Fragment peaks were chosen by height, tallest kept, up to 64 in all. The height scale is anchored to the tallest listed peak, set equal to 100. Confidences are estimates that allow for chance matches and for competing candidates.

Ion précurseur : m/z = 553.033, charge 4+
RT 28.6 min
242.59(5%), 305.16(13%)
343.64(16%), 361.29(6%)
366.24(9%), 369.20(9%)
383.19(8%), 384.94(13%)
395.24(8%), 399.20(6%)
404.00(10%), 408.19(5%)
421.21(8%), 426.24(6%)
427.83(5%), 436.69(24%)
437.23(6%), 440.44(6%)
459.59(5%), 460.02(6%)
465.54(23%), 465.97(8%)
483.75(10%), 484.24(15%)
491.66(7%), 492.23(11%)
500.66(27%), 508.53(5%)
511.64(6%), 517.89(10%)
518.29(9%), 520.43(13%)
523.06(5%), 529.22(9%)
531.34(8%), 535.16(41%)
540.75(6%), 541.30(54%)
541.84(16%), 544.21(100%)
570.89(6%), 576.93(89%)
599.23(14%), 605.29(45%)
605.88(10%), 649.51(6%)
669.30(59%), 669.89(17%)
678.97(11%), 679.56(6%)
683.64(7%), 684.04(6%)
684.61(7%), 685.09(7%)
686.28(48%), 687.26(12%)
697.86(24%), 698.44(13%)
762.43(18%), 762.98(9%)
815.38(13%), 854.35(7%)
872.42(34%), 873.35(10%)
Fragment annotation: [(576.93, "b5++"), (669.30, "b7++"), (541.30, "b4++"), (686.28, "y6"), (605.29, "b6++"), (872.42, "y8"), (500.66, "y9++"), (436.69, "y8++"), (697.86, "b8++"), (762.43, "b9++"), (343.64, "y6++"), (484.24, "y4"), (599.23, "y5"), (815.38, "y7"), (687.26, "y6 isotope"), (873.35, "y8 isotope"), (483.75, "b3++"), (369.20, "b1++"), (529.22, "y10++"), (383.19, "y3"), (399.20, "y7-H2O++"), (426.24, "b2++"), (408.19, "y7++"), (242.59, "y4++")]
ID: (+304.21)-K(+304.21)NDDAGQGESDTHAR
Confidence: very high
Close rivals: none in contention
Mods: a TMTpro tag on the N-terminus and a TMTpro tag on K1
Explained intensity: 54%
Cleavages seen: 12 of 14
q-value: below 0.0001
Protein's organism: Streptomyces formicae
Observed mass: 2208.103 Da
Order not shown by the fragments: H13-R15

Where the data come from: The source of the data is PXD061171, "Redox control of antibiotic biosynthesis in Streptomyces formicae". Species sampled: Streptomyces formicae. Sample details: material: whole-cell biomass; medium: SFM agar; time: 5 days growth. Proteins were subjected to digestion with trypsin. Spectra were acquired by CID fragmentation; the instrument was Orbitrap Eclipse. Fragment tolerance: 0.5 m/z.